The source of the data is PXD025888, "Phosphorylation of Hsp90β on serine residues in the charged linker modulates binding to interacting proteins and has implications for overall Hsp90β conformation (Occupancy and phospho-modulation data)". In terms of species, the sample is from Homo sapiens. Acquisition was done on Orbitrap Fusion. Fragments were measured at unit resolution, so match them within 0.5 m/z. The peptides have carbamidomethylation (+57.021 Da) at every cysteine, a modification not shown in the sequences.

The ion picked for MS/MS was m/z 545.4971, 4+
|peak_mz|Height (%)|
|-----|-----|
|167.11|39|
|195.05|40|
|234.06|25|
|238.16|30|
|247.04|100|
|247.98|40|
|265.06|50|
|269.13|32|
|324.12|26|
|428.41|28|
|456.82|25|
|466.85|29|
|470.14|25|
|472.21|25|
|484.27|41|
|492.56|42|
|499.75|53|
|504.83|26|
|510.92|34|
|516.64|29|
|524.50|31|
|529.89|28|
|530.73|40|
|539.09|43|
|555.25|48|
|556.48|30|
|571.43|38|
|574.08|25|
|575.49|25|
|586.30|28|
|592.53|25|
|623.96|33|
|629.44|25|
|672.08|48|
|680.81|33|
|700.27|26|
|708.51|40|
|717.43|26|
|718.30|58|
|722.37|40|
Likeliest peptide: EYEGHEDK(+8)AAEGHYASQNK(+8)
Conf.: high, 99%
PTMs: a heavy SILAC label on K8 and a heavy SILAC label on K19
Explained intensity: 23%
Cleavages seen: 7 of 18
Organism: Homo sapiens
Precursor neutral mass: 2177.959 Da
Residues the ladder does not order: E1-K8, A9-E11, S16-Q17, N18-K19
Ion assignments:
y6+	718.30
a2+	265.06
y5+	555.25
y4+	484.27
y2+	269.13
y7++	428.41
y6-H2O+	700.27
y11++	592.53
y8++	456.82